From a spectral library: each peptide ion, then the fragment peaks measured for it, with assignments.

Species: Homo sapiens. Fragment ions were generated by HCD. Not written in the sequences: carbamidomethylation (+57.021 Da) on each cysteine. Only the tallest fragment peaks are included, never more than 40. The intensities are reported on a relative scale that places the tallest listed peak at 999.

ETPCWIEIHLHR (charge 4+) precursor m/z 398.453
110.072	474	H immonium
115.087	401	?
116.017	218	?
120.081	227	?
129.103	193	?
130.065	359	?
140.071	608	?
159.092	999	W immonium
167.082	136	?
170.060	113	?
175.119	485	y1
185.092	536	?
208.591	206	?
213.087	322	b2-H2O
215.139	327	int(IE-CO)
230.096	315	int(PC-CO)
243.134	204	int(IE)
251.151	145	int(IH)
258.091	580	int(PC)
265.134	129	?
272.176	201	?
281.069	115	?
281.664	731	y4 2+
312.178	422	y2
319.122	120	?
338.207	436	y5 2+
353.092	156	?
362.183	154	?
371.103	111	?
393.722	726	y6-H2O 2+
402.728	725	y6 2+
416.176	218	?
425.263	668	y3
444.170	280	int(PCW)
454.237	349	y10 3+
459.270	767	y7 2+
552.309	205	y8 2+
562.321	625	y4
675.405	253	y5
804.446	279	y6
Probability: 0.99

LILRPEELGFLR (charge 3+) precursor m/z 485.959
102.055	16	E immonium
110.071	17	?
115.086	15	?
120.081	171	F immonium
129.102	78	?
130.086	61	?
136.076	18	?
147.112	75	?
158.092	21	y1-NH3
173.128	18	?
175.119	127	y1
199.180	461	a2
203.154	38	?
211.142	17	?
227.175	87	b2
231.148	22	?
253.165	137	?
270.192	67	y2-H2O
271.175	58	y2-NH3
284.636	16	?
288.203	41	y2
383.274	16	int(ILR)
435.269	22	y3
452.281	16	?
480.763	17	y8 2+
492.290	158	y4
552.320	16	?
558.808	39	y9 2+
596.257	22	?
605.377	87	y5
606.353	18	y10-H2O 2+
607.339	47	?
607.838	50	?
615.352	999	y10 2+
625.329	62	?
671.893	262	y11 2+
715.428	60	?
734.418	39	y6
851.492	59	b7
960.514	145	y8
Probability: 0.99

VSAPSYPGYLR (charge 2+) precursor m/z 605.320
120.082	105	?
129.103	295	?
133.087	167	?
136.077	804	Y immonium
141.103	118	?
147.113	83	?
155.071	74	?
157.098	181	int(PS-CO)
159.114	89	a2
167.083	288	int(PS-H2O)
169.098	754	b2-H2O
175.120	328	y1
185.093	322	int(PS)
187.109	69	b2
195.114	175	?
199.109	94	?
226.120	90	?
227.104	103	?
238.120	88	int(SAP-H2O)
240.136	233	b3-H2O
249.161	152	?
256.131	75	int(SAP)
284.011	65	?
288.205	63	y2
307.141	124	?
318.149	129	int(YPG)
330.146	283	int(PSY-H2O)
348.158	124	int(PSY)
403.237	69	?
476.752	109	y8 2+
488.285	72	?
508.292	192	y4
588.323	185	y5-NH3
768.409	548	y6
837.430	67	y7-H2O
855.441	759	y7
865.427	64	?
952.494	999	y8
1023.535	157	y9
1110.570	115	y10
Probability: 0.99

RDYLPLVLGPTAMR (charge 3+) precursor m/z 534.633
127.086	41	int(GP-CO)
136.075	27	Y immonium
155.081	30	int(GP)
171.112	40	int(LG)
175.118	118	y1
185.164	40	?
199.107	35	int(PT)
211.143	31	int(LP)
238.117	26	int(GPT-H2O)
256.129	26	int(GPT)
272.134	32	b2
288.150	174	y5 2+
289.129	33	y2-NH3
306.158	38	y2
323.170	130	b5 2+
360.168	29	y3-NH3
377.194	93	y3
435.196	93	b3
435.256	57	?
478.241	169	y4
520.285	93	a4
531.256	33	b4-NH3
548.280	626	b4
558.267	36	y5-NH3
575.294	500	y5
614.304	40	y6-H2O
615.290	74	y6-NH3
632.315	999	y6
643.409	29	?
645.330	36	b5
730.421	392	a6
745.398	562	y7
758.415	998	b6
772.449	36	?
829.489	385	a7
844.466	125	y8
857.483	565	b7
869.504	36	?
942.573	49	?
1027.586	45	b9
Probability: 0.99

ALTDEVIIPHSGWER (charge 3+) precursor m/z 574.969
110.072	217	H immonium
120.081	579	?
136.076	264	?
153.103	429	?
156.077	217	?
157.134	973	a2
159.113	100	?
171.077	99	?
175.120	271	y1
185.129	396	b2
187.108	117	?
191.118	403	?
199.181	203	?
201.106	659	?
213.160	114	?
217.083	317	?
219.114	111	?
229.101	318	?
229.120	107	?
235.120	177	?
245.077	225	?
267.110	99	?
285.120	103	?
342.203	139	int(EVI)
344.146	220	int(DEV)
346.125	323	int(TDE)
351.149	219	?
386.181	206	y6 2+
417.174	152	?
425.702	102	y7-H2O 2+
434.708	415	y7 2+
445.194	240	int(TDEV)
546.220	111	?
558.278	94	?
634.296	209	y5
701.291	734	?
771.354	96	y6
868.408	999	y7
981.494	182	y8
1094.578	109	y9
Probability: 0.99